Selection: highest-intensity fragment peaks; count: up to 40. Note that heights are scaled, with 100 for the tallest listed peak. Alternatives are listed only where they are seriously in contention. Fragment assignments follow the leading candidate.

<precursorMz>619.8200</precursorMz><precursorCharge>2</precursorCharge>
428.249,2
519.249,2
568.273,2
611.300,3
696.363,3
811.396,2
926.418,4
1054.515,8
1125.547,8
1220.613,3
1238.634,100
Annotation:
p+ 1238.634
y9+ 1125.547
y8+ 1054.515
y7+ 926.418
y5+ 696.363
p-NH3++ 611.300
b4+ 428.249
y8-NH3++ 519.249
y6+ 811.396
y4+ 568.273
Candidate sequences:
- LAKDDKETYR	99%
Modifications: none
Monoisotopic mass: 1237.6303 Da
Precursor error: -3.9 ppm
Backbone bonds with an ion: 6 of 9
From protein: Chaperone protein HtpG (htpG, B2UP42)
Protein positions: 350-359
Species: Akkermansia muciniphila
Neutral mass: 1237.625 Da

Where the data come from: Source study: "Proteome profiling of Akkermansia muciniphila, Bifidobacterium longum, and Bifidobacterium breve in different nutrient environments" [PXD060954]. organism=Akkermansia muciniphila ATCC BAA-835. Sample details: strain: ATCC BAA-835; treatment: monoculture; medium: BHI base medium; material: cell pellet; time: 24 h. The peptides come from proteins digested with trypsin. Run on timsTOF Pro.